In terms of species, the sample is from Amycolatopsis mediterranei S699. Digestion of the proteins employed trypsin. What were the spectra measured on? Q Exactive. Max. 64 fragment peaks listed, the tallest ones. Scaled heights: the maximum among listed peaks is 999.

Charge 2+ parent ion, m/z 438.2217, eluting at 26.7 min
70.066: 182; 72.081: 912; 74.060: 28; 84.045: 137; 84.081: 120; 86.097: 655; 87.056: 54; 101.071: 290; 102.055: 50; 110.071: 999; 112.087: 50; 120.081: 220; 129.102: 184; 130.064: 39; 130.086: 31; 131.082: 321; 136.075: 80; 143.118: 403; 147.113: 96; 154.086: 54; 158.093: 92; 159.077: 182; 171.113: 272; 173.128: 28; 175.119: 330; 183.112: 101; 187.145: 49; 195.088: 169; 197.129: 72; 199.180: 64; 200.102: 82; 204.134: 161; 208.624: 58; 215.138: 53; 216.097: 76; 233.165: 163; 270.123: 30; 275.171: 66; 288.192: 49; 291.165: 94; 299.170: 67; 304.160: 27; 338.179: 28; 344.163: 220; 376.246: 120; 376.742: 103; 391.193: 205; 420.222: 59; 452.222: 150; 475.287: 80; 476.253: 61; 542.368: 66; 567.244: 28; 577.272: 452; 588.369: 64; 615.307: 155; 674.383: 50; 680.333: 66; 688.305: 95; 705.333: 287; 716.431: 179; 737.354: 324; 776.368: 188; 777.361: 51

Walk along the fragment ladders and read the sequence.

Precursor neutral mass is 874.429 Da (m/z 438.2217, charge state 2+).

y ions in order from the C-terminus, measured from water plus a proton (19.018):
y1 175.119: +156.101 = R
y2 304.160: +129.041 = E
y3 391.193: +87.033 = S
y4 577.272: +186.079 = W
y5 705.333: +128.061 = Q
y6 776.368: +71.035 = A
From the last y ion to the whole peptide (MH+): 99.07 = V

We read the b series from the N-terminus, starting from a proton (1.007):
b2 171.113: +170.106 = a mass that would fit A + V, or G + L/I
b3 299.170: +128.057 = Q

The peptide comes out as VAQWSER, calculated mass 874.430 Da.

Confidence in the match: 99%
Fragment ions: immonium V at 72.081, y4 at 577.272, a2 at 143.118, y1 at 175.119, immonium Q at 101.071, y5 at 705.333, b2 at 171.113, y5-H2O^2+ at 344.163, y3 at 391.193, y6 at 776.368, immonium E-H2O at 84.045, y5-NH3 at 688.305, y1-NH3 at 158.093, b3 at 299.170, immonium R-NH3 at 112.087, immonium E at 102.055, y2 at 304.160
Likely also present: SAGALTVGAK (2+, m/z 437.75): y1 at 147.113, b2 at 159.077, b3 at 216.097, y3 at 275.171, y5 at 475.287, y6 at 588.369, y8 at 716.431